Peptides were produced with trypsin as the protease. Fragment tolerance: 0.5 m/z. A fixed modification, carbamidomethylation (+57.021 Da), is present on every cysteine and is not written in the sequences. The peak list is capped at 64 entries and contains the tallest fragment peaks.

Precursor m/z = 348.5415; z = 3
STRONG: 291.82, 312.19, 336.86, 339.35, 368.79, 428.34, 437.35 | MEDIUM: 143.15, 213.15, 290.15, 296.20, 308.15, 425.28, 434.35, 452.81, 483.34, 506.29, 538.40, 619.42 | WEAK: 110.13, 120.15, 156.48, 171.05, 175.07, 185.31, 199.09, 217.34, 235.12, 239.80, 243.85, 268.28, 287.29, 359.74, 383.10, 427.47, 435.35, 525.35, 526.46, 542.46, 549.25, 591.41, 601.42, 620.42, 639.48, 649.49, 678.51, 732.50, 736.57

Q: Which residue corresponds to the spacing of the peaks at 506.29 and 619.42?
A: The spacing comes out at 113.13. That corresponds to leucine or isoleucine (L/I), residue mass 113.08.

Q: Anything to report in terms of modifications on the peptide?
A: Modifications to report: none.

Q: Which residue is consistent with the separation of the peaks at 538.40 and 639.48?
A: Gap of 101.08 observed, consistent with residue mass 101.05 for threonine (T).

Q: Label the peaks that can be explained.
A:
110.13  H immonium
143.15  a2
171.05  b2
175.07  y1
213.15  y3(2+)
290.15  b3-18
291.82  y7(3+)
308.15  b3
312.19  y2
359.74  y6-18(2+)
368.79  y6(2+)
425.28  y3
428.34  y7-18(2+)
437.35  y7(2+)
506.29  b5
538.40  y4
601.42  b6-18
619.42  b6
620.42  b6 M+1
639.48  y5
732.50  b7

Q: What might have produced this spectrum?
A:
1) GLHPTLIHR	near certain, 99%

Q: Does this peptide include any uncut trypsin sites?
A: It has none.

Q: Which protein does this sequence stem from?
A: Coenzyme A disulfide reductase (cdr, A6QFI1), residues 171 to 179.

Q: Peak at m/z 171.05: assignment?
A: The signal at m/z 171.05 is annotated b2: the first 2 residues (GL), charge 1+.